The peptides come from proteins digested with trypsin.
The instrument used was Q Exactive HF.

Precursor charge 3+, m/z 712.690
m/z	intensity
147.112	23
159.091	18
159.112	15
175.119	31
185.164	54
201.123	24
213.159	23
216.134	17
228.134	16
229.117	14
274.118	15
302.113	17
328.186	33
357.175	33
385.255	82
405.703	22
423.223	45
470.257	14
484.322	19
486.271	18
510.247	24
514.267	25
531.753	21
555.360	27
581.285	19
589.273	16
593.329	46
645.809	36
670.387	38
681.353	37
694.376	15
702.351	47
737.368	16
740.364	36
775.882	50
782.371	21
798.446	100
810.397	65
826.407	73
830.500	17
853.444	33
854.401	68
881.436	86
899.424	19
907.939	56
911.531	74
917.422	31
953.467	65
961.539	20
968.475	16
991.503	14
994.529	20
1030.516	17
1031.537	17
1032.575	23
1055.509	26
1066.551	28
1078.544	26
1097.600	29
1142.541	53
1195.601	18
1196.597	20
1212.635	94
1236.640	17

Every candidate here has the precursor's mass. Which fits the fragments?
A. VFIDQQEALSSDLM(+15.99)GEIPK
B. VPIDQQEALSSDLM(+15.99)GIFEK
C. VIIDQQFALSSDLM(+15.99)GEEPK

B, peptide VPIDQQEALSSDLM(+15.99)GIFEK. b and y ions that find a matching peak: 1 for A, 12 for B and 2 for C.

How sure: confident
Matched peaks:
- y1, 147.112
- internal IDQ, 357.175
- y3, 423.223
- y5, 593.329
- b6, 681.353
- y6, 740.364
- b7, 810.397
- y7, 853.444
- b8, 881.436
- y8, 968.475
- y9-CH4SO, 991.503
- b9, 994.529
- y9, 1055.509
- y10-CH4SO, 1078.544
- y10, 1142.541